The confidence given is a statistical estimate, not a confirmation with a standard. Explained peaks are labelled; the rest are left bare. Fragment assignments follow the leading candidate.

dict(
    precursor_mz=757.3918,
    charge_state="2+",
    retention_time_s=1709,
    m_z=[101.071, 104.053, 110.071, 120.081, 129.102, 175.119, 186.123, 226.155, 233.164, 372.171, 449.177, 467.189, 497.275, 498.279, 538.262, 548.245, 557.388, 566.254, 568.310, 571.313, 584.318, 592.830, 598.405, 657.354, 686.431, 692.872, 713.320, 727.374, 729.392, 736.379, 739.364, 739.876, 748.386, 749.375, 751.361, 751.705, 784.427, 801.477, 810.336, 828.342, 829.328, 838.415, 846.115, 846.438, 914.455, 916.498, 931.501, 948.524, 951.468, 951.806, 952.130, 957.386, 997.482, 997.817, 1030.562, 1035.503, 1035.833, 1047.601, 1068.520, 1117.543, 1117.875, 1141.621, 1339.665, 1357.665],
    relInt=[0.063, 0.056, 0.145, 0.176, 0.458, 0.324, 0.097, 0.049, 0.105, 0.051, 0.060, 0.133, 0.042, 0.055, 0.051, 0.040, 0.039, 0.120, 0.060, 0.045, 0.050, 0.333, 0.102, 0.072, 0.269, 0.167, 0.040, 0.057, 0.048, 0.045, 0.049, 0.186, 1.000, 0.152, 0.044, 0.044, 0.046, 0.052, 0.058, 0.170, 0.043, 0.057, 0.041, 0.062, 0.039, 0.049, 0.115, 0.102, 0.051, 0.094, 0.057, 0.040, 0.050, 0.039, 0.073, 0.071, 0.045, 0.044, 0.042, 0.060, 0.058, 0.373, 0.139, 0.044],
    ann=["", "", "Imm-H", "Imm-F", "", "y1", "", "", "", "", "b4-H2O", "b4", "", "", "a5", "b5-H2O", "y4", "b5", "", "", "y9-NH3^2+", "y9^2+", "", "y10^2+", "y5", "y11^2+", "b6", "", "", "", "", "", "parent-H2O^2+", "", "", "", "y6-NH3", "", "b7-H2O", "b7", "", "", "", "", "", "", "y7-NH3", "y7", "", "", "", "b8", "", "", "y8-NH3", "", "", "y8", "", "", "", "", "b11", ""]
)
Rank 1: EAEHVFDELLRR
Confidence: 99%
Also possible: none
Chemical formula: C66H104N20O21; Theoretical neutral mass: 1512.7685 Da; Cleavages seen: 9 of 11; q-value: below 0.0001

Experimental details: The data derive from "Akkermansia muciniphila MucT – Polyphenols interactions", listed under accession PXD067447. Sample from Akkermansia muciniphila ATCC BAA-835. Sample conditions: strain: MucT (ATCC BAA-835); material: cells; medium: basal medium; treatment: vehicle control; time: 12 h. The protein sample was treated with trypsin for digestion. Fragment spectra were generated by HCD and measured on Orbitrap Exploris 480.